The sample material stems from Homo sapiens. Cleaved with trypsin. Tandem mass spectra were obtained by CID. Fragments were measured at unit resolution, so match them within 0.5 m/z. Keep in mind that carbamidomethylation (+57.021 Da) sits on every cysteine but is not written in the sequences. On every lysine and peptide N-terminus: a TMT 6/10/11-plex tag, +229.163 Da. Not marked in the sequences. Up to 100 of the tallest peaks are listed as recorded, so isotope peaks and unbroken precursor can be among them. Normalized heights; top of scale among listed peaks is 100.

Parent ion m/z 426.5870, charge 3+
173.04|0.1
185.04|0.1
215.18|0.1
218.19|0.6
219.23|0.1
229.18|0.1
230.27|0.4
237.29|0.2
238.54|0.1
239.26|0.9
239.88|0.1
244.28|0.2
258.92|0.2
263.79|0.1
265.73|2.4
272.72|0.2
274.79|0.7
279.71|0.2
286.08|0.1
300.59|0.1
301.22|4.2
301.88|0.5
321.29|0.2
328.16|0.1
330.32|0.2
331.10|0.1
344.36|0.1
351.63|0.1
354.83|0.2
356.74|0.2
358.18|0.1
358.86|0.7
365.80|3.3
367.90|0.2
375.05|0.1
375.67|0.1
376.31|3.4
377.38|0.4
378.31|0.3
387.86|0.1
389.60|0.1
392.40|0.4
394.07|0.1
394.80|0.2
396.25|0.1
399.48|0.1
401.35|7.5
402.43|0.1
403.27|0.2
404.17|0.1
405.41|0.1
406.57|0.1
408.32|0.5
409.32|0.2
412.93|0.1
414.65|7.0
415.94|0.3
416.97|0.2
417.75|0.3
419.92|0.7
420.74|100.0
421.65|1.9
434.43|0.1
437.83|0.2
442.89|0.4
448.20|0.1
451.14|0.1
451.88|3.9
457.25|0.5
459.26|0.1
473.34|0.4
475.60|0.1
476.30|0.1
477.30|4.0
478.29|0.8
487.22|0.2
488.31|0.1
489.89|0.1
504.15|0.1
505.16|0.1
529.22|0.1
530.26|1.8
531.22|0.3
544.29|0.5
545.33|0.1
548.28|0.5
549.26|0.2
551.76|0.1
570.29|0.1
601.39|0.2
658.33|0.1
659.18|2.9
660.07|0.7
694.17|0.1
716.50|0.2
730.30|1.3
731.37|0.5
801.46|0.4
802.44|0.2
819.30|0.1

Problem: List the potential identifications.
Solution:
* NLSDAATK (near certain)

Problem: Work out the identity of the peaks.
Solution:
prec-H2O³⁺ 420.74
b6²⁺ 401.35
y4-H2O²⁺ 301.22
y2 477.30
b7²⁺ 451.88
y1 376.31
b5²⁺ 365.80
b4 659.18
y2+i 478.29
b4+i 660.07
y1+i 377.38

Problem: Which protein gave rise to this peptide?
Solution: Catenin beta-1 (CTNNB1, P35222), residues 387 to 394.

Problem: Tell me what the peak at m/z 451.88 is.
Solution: m/z 451.88 is labelled b7²⁺, which refers to the first 7 residues (NLSDAAT), charge 2+.